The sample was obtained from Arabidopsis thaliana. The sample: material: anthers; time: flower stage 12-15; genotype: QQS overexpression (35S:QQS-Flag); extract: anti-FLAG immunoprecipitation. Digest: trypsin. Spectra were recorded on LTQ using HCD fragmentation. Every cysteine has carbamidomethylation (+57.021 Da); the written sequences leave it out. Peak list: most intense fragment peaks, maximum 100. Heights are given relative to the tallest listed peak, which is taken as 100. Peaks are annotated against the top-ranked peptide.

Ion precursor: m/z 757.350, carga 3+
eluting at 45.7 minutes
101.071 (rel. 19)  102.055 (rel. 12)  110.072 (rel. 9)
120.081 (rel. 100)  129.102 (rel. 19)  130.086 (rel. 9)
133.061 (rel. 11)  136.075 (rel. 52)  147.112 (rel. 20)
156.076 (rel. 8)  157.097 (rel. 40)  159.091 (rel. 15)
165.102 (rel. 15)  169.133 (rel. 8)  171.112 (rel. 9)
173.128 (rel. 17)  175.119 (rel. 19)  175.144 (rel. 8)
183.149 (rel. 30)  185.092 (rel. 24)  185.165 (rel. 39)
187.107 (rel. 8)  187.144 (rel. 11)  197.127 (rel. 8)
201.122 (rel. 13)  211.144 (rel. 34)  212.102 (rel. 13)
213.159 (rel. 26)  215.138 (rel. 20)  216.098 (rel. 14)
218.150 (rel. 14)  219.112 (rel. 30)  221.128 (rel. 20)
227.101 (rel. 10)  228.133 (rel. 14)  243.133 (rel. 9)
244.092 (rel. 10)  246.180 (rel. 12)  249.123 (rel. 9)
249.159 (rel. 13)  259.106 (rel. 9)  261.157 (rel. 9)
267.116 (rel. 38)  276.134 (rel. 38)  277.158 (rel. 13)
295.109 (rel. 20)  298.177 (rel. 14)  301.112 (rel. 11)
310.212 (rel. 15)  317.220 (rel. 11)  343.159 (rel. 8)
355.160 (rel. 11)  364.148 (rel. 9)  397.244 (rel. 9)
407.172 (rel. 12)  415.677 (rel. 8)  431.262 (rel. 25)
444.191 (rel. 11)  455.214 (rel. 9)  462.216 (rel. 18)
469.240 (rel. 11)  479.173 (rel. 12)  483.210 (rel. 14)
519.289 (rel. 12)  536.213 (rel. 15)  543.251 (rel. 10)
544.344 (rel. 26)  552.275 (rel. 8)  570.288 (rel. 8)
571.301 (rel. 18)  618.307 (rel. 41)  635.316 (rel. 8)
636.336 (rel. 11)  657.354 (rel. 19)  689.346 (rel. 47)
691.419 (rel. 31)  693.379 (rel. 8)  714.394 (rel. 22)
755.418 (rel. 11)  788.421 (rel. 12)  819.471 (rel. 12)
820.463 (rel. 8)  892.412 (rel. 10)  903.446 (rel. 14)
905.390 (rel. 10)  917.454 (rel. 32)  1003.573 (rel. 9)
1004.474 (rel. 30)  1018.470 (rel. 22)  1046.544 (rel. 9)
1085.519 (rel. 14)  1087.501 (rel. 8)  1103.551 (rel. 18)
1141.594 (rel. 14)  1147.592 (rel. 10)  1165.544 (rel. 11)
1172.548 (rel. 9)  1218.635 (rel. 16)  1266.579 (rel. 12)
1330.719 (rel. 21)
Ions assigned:
imm(Q)	101.071
imm(E)	102.055
imm(F)	120.081
y1-H2O	129.102
y1-NH3	130.086
y1	147.112
y2-NH3	201.122
y2	218.150
VAG internal	228.133
b2-NH3	259.106
b2	276.134
DVAG internal	343.159
TFD internal	364.148
b3	407.172
y4	462.216
PNTGV internal	469.240
TFDD internal	479.173
b4	536.213
PNTGVT internal	570.288
y6	618.307
y7	689.346
y8	788.421
y9	903.446
b8	905.390
y10	1018.470
b10-H2O	1087.501
y11	1165.544
y12	1266.579
Peptide call: FQMEPNTGVTFDDVAGVDEAK, probability 0.99
Modifications: none; Chemical formula: C98H148N24O36S; Theoretical neutral mass: 2269.0209 Da; Explained intensity: 32%; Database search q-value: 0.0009; Precursor neutral mass: 2269.028 Da; Order not fixed by the main ion series: F1-Q2, P5-G8, G16-V17, D18-E19